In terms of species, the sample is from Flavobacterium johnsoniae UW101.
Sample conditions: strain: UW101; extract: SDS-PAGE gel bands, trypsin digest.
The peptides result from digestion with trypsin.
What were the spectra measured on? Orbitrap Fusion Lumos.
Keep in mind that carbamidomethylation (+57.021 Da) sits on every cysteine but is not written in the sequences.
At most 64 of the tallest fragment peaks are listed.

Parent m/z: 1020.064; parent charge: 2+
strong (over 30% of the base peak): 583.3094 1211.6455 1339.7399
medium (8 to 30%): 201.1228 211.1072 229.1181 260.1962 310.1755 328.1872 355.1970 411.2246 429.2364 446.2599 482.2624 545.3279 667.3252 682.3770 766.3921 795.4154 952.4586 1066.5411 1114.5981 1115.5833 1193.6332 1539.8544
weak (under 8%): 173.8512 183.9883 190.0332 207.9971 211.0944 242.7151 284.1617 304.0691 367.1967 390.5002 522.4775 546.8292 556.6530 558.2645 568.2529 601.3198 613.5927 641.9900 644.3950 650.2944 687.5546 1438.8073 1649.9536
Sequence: (+26.02)-TTVTATVKPPCVNVVGEIK
Estimated probability: 90%
PTMs: an acetaldehyde adduct on the N-terminus; Calculated monoisotopic mass: 2038.1133 Da; Matched intensity: 72%; Bonds covered: 12 of 18; Species: Flavobacterium johnsoniae; Precursor neutral mass: 2038.113 Da; Order taken from the database: T1-T2, P10-N13, G16-E17, I18-K19
Annotation:
201.1228  a2
211.1072  b2-H2O
229.1181  b2
260.1962  y2
310.1755  b3-H2O
328.1872  b3
411.2246  b4-H2O
429.2364  b4
446.2599  y4
482.2624  b5-H2O
545.3279  y5
568.2529  internal PPCVN
583.3094  b6-H2O
601.3198  b6
644.3950  y6
667.3252  internal PPCVNV
682.3770  b7-H2O
1114.5981  y10
1193.6332  y11-H2O
1211.6455  y11
1339.7399  y12
1438.8073  y13
1539.8544  y14